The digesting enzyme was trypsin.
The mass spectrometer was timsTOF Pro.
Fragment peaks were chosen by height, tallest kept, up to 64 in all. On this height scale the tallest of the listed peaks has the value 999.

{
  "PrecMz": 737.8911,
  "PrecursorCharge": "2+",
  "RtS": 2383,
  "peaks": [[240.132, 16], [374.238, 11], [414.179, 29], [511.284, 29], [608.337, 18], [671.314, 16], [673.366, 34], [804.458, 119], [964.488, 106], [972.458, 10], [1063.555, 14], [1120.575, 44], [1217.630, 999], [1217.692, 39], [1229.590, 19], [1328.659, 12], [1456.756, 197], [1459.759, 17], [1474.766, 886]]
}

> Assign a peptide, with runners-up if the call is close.
EKPGVC(+57.02)PVSFAGVK
Posterior probability: 0.99
Next best: none close

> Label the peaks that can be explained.
374.238 [y4], 608.337 [y6], 804.458 [y8], 964.488 [y9], 1063.555 [y10], 1120.575 [y11], 1217.630 [y12], 673.366 [y13^2], 511.284 [b5], 671.314 [b6], 1229.590 [b12], 1328.659 [b13], 240.132 [b2-H2O], 1474.766 [precursor], 414.179 [int PGVC(+57.02)]